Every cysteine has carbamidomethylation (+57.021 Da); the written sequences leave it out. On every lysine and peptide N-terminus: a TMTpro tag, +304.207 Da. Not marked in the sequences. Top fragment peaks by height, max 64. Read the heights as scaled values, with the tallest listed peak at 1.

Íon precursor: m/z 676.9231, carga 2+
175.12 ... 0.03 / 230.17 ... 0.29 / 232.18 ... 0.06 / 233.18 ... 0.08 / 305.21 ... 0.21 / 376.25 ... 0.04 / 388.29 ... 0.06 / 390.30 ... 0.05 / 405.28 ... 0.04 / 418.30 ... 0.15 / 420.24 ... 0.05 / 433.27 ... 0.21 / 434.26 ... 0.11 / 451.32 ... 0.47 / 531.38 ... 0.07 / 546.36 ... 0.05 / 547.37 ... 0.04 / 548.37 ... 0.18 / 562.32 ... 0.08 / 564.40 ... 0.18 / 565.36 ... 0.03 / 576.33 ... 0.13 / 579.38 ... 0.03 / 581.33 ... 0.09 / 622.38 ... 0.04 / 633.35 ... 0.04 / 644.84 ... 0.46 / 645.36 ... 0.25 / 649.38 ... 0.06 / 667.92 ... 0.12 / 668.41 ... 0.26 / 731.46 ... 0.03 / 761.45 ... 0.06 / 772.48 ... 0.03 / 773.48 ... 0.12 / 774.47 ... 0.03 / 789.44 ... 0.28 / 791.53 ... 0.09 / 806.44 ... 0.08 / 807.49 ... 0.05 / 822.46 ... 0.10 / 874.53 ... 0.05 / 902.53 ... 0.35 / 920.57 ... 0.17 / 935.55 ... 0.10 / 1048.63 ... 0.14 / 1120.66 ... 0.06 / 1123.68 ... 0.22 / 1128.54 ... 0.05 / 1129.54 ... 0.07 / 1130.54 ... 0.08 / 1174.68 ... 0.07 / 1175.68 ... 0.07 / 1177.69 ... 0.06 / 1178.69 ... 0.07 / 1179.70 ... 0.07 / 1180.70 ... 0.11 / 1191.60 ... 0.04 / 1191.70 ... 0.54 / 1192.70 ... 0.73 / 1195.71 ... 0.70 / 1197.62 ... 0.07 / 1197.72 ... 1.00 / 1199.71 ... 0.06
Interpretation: LIAEGNK
Posterior probability: 95%
Alternative assignments: n/a
Mass error: -0.3 ppm
Explained intensity: 21%
Backbone bonds with an ion: 5 of 6
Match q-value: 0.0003
Protein match: Phosphopentomutase (PGM2, Q96G03)
Protein positions: 38-44
Organism: Homo sapiens
Precursor neutral mass: 1351.832 Da
Stretches of unproven order: A3-E4
Assigned peaks: 451.32 = y_1, 565.36 = y_2, 622.38 = y_3, 822.46 = y_5, 935.55 = y_6, 418.30 = b_1, 531.38 = b_2, 731.46 = b_4, 902.53 = b_6, 390.30 = a_1, 874.53 = a_6, 667.92 = parent-H2O²⁺, 668.41 = parent-NH3²⁺, 305.21 = intact tag

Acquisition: Sample from Homo sapiens. Sample conditions: strain: GSC456; material: glioblastoma stem cells; health: glioblastoma; fraction: 04. Digestion protease: trypsin. Acquired on Orbitrap Fusion Lumos with HCD.